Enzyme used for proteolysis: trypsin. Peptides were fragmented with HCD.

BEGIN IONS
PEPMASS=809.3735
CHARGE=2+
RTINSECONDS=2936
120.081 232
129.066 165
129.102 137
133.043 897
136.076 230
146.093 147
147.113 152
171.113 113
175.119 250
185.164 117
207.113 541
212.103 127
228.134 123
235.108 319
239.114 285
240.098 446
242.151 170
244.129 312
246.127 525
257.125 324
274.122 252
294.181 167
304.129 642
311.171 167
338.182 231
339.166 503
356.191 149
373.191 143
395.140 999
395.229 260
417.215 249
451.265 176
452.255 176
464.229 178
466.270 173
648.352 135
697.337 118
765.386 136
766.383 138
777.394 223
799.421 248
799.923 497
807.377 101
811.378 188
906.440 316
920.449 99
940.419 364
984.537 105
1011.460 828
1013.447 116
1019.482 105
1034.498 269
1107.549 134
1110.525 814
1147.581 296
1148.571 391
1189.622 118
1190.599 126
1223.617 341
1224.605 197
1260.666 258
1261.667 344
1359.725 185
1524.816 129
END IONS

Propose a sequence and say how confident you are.
SFC(cam)IVAENC(cam)AATFK
Est. probability: 99%
Runners-up: none

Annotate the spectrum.
b3 395.140, immonium C(cam) 133.043, y9 1011.460, y10 1110.525, a2 207.113, y8 940.419, y11 1223.617, b2 235.108, int AAT 244.129, y3 395.229, immonium F 120.081, y7 811.378, y4 466.270, y2 294.181, y1 147.113, int C(cam)IV 373.191, y1-H2O 129.102, y6 697.337, b7 807.377
Probably mixed in: QQVLLQEEALGTMR/2 at m/z 808.43, with y1 175.119, b2 257.125, b3 356.191, y4 464.229, y6 648.352, y7 777.394, y8 906.440, y9 1034.498, y10 1147.581, y11 1260.666